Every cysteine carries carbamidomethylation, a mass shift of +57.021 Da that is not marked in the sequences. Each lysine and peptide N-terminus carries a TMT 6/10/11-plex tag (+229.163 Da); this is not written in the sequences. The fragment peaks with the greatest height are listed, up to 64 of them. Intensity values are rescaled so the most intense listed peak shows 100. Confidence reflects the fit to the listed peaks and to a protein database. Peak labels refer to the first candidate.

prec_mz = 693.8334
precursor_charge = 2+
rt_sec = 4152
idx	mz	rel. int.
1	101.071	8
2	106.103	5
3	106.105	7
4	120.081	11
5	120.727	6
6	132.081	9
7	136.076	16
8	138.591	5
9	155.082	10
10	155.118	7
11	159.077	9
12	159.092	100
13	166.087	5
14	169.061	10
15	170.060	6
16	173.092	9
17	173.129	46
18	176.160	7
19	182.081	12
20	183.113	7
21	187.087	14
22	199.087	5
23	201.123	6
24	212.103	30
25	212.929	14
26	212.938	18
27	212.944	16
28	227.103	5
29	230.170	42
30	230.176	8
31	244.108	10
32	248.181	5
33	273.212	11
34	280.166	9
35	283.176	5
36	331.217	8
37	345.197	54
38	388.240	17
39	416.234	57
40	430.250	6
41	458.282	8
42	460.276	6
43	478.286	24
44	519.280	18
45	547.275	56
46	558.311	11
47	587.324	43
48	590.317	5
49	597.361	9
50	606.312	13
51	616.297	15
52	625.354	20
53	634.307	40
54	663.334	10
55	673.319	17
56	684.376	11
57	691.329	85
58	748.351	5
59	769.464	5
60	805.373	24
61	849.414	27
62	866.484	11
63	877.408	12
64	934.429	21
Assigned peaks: 182.081 = y1+ | 345.197 = b1+ | 416.234 = b2+ | 547.275 = b3+ | 634.307 = b4+ | 691.329 = b5+ | 877.408 = b6+ | 934.429 = b7+ | 616.297 = b4-H2O+ | 673.319 = b5-H2O+ | 388.240 = a2+ | 519.280 = a3+ | 606.312 = a4+ | 663.334 = a5+ | 849.414 = a6+ | 155.082 = AT-H2O internal | 173.092 = AT internal | 173.129 = TV-CO internal | 183.113 = TV-H2O internal | 201.123 = TV internal | 244.108 = GW internal | 136.076 = imm. Y | 159.092 = imm. W | 230.170 = whole tag
Candidate: DAMSGWGATVY, firm
Mods: only the fixed ones
Chemical formula: C59[13C]4H92N13[15N]O19S
Calculated mass: 1385.6488 Da
Error: +2.5 ppm
Share of listed intensity explained: 62%
Cleavages seen: 8 of 10
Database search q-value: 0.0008
From protein: Proteasome subunit beta type-3 (Prosbeta3, Q9XYN7)
Protein positions: 178-188
Precursor neutral mass: 1385.652 Da
Order taken from the database: A8-V10

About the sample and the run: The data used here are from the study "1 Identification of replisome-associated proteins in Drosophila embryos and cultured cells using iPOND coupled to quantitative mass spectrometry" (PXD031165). The biological material was derived from Drosophila melanogaster. Sample details: material: whole embryos; time: 3-5 h after egg laying (post-MZT); extract: iPOND streptavidin pull-down of EdU-labelled nascent chromatin; multiplexed conditions: EdU pulse and thymidine chase replicates. Proteins were cut into peptides with trypsin. The peptide ions were fragmented by HCD.